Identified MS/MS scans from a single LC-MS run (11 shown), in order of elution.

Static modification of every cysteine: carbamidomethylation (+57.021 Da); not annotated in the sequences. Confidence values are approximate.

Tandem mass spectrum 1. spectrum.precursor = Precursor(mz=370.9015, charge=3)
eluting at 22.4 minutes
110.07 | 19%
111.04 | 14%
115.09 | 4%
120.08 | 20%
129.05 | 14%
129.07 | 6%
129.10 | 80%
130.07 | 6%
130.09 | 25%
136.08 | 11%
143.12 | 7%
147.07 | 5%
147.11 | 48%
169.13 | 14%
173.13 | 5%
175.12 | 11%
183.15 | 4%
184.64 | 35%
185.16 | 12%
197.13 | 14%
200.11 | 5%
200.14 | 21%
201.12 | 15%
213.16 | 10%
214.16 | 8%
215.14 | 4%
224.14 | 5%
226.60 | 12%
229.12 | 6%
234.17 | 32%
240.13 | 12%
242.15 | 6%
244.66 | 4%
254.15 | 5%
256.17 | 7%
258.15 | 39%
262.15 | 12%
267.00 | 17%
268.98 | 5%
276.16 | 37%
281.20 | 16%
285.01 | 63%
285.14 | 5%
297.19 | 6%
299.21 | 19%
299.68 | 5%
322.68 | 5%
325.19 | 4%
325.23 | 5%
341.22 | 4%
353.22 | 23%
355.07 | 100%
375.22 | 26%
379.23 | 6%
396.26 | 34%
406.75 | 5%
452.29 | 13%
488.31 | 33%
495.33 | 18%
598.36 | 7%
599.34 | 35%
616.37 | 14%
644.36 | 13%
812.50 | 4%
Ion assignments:
147.11 y1+
276.16 y2+
375.22 y3+
488.31 y4+
244.66 y4++
616.37 y5+
812.50 y7+
406.75 y7++
200.14 b2+
299.21 b3+
396.26 b4+
495.33 b5+
129.10 y1-H2O+
130.09 y1-NH3+
258.15 y2-H2O+
598.36 y5-H2O+
599.34 y5-NH3+
299.68 y5-H2O++
281.20 b3-H2O+
379.23 b4-NH3+
325.19 internal PVQ
325.23 internal KVP
341.22 internal VQL
Interpretation: AKVPVQLVEK (prob. 0.99)
Error: +1.6 ppm

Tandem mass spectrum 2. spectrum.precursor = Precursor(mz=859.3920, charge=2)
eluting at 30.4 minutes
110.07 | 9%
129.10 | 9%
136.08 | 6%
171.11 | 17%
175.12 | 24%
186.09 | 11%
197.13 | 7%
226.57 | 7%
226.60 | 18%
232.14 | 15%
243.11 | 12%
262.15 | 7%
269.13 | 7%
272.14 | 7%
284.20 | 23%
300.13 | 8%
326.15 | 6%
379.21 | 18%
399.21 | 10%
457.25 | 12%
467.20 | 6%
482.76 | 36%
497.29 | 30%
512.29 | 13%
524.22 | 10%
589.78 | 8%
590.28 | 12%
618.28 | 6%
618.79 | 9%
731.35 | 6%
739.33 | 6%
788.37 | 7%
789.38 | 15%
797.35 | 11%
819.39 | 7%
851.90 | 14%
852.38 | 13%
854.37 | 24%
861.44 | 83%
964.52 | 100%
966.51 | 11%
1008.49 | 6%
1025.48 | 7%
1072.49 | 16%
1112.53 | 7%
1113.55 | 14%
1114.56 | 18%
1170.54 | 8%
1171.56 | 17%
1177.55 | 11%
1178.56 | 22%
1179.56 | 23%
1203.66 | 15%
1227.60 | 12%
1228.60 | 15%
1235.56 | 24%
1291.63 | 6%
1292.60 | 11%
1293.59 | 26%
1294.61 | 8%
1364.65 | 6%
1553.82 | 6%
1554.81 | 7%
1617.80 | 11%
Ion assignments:
175.12 y1+
232.14 y2+
379.21 y3+
852.38 y8+
243.11 b3+
300.13 b4+
731.35 y7-CH4SO+
788.37 y8-CH4SO+
467.20 b7-H2O+
524.22 b8-H2O+
272.14 a4+
Interpretation: GGQGGAGGPGGLGGPM[Oxidation]DFGR (prob. 0.90)
Error: +3.3 ppm

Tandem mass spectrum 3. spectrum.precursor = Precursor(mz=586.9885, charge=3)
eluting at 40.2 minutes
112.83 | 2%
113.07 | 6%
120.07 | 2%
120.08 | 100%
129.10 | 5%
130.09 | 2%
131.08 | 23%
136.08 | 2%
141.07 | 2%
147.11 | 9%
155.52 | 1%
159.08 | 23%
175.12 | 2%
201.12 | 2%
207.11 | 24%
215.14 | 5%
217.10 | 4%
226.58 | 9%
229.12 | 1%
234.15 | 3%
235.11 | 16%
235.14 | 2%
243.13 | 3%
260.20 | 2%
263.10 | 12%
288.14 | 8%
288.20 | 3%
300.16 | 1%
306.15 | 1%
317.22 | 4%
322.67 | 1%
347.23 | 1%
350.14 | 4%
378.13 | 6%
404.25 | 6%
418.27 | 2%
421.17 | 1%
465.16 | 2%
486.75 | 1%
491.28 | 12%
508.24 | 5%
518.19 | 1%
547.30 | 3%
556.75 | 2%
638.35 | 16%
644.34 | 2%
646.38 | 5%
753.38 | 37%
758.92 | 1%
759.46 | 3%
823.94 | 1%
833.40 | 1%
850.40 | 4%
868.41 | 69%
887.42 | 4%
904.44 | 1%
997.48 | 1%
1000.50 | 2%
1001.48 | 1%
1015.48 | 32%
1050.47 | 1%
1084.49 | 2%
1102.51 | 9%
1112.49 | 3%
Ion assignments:
147.11 y1+
234.15 y2+
347.23 y3+
418.27 y4+
547.30 y5+
646.38 y6+
759.46 y7+
758.92 y14++
243.13 b2+
887.42 b8+
1000.50 b9+
129.10 y1-H2O+
130.09 y1-NH3+
201.12 y4-NH3++
215.14 a2+
Interpretation: LEEQKGSDILVEAISK (prob. 0.90)
Error: +1.5 ppm

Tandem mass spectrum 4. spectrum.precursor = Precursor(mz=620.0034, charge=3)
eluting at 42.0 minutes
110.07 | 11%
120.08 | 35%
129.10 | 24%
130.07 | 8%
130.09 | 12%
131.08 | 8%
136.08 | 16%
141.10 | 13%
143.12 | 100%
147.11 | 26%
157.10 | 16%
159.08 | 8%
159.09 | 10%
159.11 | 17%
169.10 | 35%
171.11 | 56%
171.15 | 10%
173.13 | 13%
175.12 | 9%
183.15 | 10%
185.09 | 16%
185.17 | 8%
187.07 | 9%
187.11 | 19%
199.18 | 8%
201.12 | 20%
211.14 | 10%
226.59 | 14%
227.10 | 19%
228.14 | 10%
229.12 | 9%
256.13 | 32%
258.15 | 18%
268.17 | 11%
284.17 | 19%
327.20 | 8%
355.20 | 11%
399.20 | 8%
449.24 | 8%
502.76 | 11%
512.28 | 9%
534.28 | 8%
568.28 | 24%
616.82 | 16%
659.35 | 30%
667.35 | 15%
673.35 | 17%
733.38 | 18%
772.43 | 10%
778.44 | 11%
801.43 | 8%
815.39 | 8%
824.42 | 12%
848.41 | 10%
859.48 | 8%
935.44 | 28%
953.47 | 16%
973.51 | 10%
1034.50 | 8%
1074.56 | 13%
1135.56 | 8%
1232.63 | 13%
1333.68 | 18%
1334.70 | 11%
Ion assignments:
147.11 y1+
284.17 y2+
399.20 y3+
512.28 y4+
659.35 y5+
772.43 y6+
859.48 y7+
973.51 y8+
1074.56 y9+
1232.63 y11+
616.82 y11++
1333.68 y12+
667.35 y12++
534.28 y15+++
171.11 b2+
258.15 b3+
355.20 b4+
129.10 y1-H2O+
130.09 y1-NH3+
143.12 a2+
327.20 a4+
131.08 internal SA-CO
141.10 internal PA-CO
157.10 internal SP-CO
159.08 internal SA
159.11 internal VS-CO
169.10 internal PA
173.13 internal VT-CO
185.09 internal SP
187.11 internal VS
201.12 internal VT
229.12 internal LD
256.13 internal SPA
268.17 internal PAV
110.07 H immonium
120.08 F immonium
Interpretation: AVSPAVTSATNSLFLDHK (prob. 0.90)
Error: +13.5 ppm

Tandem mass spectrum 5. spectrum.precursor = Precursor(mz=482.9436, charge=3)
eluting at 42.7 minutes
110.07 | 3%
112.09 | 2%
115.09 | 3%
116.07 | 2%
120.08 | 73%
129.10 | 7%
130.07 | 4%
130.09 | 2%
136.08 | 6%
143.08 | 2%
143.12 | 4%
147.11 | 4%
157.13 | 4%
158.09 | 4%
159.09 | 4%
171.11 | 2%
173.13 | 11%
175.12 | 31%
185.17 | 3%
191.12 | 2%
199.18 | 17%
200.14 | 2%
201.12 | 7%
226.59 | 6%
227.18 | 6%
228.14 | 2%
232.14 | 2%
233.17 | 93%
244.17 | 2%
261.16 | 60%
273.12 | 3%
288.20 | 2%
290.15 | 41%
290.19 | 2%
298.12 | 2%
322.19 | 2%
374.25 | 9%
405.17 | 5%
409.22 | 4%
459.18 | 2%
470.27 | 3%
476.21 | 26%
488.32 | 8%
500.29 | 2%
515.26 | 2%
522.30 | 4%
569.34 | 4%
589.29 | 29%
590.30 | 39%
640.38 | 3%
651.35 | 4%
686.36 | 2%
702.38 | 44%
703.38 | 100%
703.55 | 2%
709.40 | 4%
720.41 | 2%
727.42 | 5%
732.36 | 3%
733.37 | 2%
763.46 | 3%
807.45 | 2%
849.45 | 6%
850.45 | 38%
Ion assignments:
175.12 y1+
288.20 y2+
488.32 y4+
720.41 y6+
807.45 y7+
470.27 b4+
569.34 b5+
640.38 b6+
727.42 b7+
158.09 y1-NH3+
703.38 y6-NH3+
709.40 b7-H2O+
515.26 b10-NH3++
112.09 R-NH3 immonium
Interpretation: LRAEVASMTSLLR (prob. 0.99)
Error: +4.5 ppm

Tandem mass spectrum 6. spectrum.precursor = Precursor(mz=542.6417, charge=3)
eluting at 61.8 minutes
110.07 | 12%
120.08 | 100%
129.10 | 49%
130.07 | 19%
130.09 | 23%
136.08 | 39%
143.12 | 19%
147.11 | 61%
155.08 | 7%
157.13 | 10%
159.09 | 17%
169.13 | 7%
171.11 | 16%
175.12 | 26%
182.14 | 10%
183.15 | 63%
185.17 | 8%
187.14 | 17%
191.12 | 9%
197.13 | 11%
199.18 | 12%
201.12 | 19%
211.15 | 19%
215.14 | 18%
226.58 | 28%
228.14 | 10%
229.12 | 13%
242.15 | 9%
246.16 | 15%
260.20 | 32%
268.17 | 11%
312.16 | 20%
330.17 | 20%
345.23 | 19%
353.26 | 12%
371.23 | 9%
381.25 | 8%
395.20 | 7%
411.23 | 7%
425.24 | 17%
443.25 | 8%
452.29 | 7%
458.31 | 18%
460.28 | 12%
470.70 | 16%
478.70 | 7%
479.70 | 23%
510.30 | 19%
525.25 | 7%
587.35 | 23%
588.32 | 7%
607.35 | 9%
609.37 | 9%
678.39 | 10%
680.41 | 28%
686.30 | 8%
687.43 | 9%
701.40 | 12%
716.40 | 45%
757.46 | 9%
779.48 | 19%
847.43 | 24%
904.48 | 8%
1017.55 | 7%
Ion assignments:
175.12 y1+
246.16 y2+
345.23 y3+
458.31 y4+
587.35 y5+
716.40 y6+
847.43 y7+
1017.55 y9+
411.23 b4+
510.30 b5+
609.37 b6+
680.41 b7+
779.48 b8+
Interpretation: KPANVVAVMEELVAR (prob. 0.99)
Error: +3.8 ppm

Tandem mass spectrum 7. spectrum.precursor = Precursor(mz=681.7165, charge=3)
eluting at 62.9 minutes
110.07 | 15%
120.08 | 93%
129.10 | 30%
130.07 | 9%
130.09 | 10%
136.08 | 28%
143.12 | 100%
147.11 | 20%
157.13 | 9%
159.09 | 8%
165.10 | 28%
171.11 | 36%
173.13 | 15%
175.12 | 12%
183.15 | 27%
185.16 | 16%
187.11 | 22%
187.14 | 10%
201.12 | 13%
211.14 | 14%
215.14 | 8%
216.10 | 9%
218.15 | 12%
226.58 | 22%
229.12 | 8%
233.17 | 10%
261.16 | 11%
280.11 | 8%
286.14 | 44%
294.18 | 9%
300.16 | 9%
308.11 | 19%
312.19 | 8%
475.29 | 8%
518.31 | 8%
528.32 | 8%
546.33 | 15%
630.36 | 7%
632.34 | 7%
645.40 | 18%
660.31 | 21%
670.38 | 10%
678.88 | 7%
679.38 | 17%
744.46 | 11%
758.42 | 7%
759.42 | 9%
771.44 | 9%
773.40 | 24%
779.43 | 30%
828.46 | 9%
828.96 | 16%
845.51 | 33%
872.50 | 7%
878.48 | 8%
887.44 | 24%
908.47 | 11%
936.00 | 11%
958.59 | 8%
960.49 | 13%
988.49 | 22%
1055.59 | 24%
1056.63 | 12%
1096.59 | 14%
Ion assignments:
147.11 y1+
475.29 y5+
546.33 y6+
645.40 y7+
744.46 y8+
845.51 y9+
958.59 y10+
528.32 y11++
660.31 b6+
773.40 b7+
887.44 b8+
988.49 b9+
129.10 y1-H2O+
130.09 y1-NH3+
294.18 internal TPL-H2O
312.19 internal TPL
136.08 Y immonium
Interpretation: DRPAGYLNTPLTVVAAGLSK (prob. 0.99)
Error: +5.7 ppm

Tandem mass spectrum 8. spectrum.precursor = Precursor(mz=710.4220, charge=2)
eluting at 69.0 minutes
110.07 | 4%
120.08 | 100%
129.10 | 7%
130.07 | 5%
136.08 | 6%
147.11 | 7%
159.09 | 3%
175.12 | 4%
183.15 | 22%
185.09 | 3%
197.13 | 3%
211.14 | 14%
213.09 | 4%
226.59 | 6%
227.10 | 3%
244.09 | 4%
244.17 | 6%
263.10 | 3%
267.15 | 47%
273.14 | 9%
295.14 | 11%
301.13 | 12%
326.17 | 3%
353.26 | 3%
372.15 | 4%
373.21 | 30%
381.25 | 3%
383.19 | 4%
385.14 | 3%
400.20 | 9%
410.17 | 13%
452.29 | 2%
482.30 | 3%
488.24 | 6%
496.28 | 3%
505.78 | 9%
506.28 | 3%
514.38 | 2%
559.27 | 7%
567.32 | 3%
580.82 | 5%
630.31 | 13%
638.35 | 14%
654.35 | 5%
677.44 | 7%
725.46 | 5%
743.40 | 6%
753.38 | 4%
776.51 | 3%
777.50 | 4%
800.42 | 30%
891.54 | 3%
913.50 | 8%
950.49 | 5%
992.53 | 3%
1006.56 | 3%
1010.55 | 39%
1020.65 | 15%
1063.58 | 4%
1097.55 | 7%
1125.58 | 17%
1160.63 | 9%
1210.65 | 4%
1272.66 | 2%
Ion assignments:
147.11 y1+
244.17 y2+
725.46 y7+
1020.65 y10+
301.13 b2+
400.20 b3+
129.10 y1-H2O+
273.14 a2+
159.09 W immonium
Interpretation: NWVPVVPLSALPK (prob. 0.90)
Error: +0.6 ppm
Probably co-isolated: FFDPLGLAADPEK/2 at m/z 710.37, with b2+ 295.14, y3+ 373.21, b3+ 410.17, y4+ 488.24, y5+ 559.27, y6+ 630.31, y7+ 743.40, y8+ 800.42, y9+ 913.50, y10+ 1010.55, y11+ 1125.58

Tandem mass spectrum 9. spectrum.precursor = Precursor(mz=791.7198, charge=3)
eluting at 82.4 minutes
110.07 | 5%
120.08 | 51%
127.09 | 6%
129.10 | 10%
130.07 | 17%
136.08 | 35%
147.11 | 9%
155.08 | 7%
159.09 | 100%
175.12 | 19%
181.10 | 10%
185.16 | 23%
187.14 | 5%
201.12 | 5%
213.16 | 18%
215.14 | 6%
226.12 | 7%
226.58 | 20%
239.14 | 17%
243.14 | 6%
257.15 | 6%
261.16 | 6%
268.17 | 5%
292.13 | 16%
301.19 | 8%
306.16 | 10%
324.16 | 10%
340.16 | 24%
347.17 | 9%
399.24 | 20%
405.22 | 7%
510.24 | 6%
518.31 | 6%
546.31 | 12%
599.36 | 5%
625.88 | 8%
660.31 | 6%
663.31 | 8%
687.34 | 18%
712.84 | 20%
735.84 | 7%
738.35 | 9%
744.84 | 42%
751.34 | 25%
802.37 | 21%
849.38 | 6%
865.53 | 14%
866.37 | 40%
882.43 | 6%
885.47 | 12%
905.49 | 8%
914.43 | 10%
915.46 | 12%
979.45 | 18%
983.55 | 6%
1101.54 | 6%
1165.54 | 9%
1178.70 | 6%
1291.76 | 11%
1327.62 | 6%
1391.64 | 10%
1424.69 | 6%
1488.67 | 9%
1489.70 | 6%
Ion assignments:
175.12 y1+
347.17 y3+
751.34 y7+
866.37 y8+
979.45 y9+
1165.54 y10+
1391.64 y12+
1488.67 y13+
744.84 y13++
914.43 y17++
213.16 b2+
399.24 b3+
546.31 b4+
885.47 b8+
802.37 y8-CH4SO+
915.46 y9-CH4SO+
1101.54 y10-CH4SO+
1424.69 y13-CH4SO+
712.84 y13-CH4SO++
735.84 y13-H2O++
185.16 a2+
518.31 a4+
127.09 internal PG-CO
155.08 internal PG
226.12 internal PGA
324.16 internal PPE
340.16 internal PGAN
510.24 internal PPEW
738.35 internal PPEWLD
120.08 F immonium
159.09 W immonium
Interpretation: LVWFPGANPPEWLDGSM[Oxidation]IGDR (prob. 0.99)
Error: +4.9 ppm

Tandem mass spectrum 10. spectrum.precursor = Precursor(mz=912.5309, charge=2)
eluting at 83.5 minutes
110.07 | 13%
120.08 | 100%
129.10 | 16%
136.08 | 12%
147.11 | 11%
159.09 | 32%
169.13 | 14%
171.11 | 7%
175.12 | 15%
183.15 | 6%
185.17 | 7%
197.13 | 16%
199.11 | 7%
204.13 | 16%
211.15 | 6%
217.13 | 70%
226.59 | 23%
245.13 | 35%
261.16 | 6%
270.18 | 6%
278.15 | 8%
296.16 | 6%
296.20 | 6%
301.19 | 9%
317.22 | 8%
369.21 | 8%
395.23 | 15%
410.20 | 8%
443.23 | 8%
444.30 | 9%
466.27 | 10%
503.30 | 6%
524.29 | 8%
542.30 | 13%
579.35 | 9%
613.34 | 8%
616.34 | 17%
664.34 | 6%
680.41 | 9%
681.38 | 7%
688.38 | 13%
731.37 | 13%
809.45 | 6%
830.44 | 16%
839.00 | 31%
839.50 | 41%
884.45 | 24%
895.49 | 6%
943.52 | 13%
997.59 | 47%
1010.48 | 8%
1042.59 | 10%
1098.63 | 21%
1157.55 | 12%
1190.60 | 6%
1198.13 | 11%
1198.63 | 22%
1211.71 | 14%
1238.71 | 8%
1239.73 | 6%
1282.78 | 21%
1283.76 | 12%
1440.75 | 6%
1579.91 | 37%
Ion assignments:
147.11 y1+
204.13 y2+
317.22 y3+
503.30 y4+
688.38 y6+
997.59 y9+
1098.63 y10+
1211.71 y11+
1579.91 y15+
839.00 y16++
245.13 b2+
443.23 b4+
542.30 b5+
613.34 b6+
129.10 y1-H2O+
524.29 b5-H2O+
809.45 b8-H2O+
217.13 a2+
171.11 internal VA
183.15 internal PI-CO
199.11 internal PT
211.15 internal PI
278.15 internal PPT-H2O
296.16 internal PPT
369.21 internal PTVA
395.23 internal PPTV
466.27 internal PPTVA
579.35 internal PPTVAL
120.08 F immonium
159.09 W immonium
839.50 y16++ isotope
Interpretation: FPPTVALTPIVANWIGK (prob. 0.99)
Error: +7.0 ppm

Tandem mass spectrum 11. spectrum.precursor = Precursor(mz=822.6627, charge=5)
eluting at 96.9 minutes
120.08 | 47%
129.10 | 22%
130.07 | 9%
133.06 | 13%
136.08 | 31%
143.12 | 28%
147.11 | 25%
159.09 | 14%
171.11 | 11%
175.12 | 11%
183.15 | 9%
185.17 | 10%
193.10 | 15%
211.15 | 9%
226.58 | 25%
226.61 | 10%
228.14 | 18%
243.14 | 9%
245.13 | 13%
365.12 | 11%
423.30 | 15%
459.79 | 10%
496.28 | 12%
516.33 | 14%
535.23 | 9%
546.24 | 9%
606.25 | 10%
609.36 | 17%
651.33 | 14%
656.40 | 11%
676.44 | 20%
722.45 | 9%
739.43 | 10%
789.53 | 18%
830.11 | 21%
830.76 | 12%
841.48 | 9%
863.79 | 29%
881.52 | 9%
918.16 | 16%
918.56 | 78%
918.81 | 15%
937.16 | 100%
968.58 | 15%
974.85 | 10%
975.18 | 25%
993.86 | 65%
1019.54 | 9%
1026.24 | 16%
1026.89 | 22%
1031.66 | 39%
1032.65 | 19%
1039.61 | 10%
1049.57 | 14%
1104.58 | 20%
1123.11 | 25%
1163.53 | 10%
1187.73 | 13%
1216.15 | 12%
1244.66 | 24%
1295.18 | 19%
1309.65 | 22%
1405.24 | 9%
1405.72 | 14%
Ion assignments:
147.11 y1+
1104.58 y9+
1049.57 y17++
1123.11 y18++
1216.15 y19++
1244.66 y20++
830.11 y20+++
1295.18 y21++
863.79 y21+++
918.16 y22+++
1405.24 y23++
937.16 y23+++
974.85 y24+++
993.86 y25+++
1026.89 y26+++
211.15 b2+
423.30 b4+
676.44 b7+
789.53 b8+
918.56 b9+
1031.66 b10+
1187.73 b12+
129.10 y1-H2O+
130.07 y2-NH3++
183.15 a2+
143.12 internal GI-CO
171.11 internal GI
228.14 internal NL
243.14 internal LE
496.28 internal PGVLE
609.36 internal PGVLEL
120.08 F immonium
136.08 Y immonium
159.09 W immonium
975.18 y24+++ isotope
Interpretation: LPLVPGVLELVGIGYTGWFTYKNLVFKPDREALFEK (prob. 0.90)
Error: +8.0 ppm

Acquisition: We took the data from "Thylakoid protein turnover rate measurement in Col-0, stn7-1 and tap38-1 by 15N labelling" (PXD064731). The specimen is from Arabidopsis thaliana. The sample: strain: Col-0; genotype: wild type; treatment: 15N metabolic labelling. Proteolysis was carried out with trypsin. The instrument in this experiment was Orbitrap Exploris 240; ions were fragmented by HCD.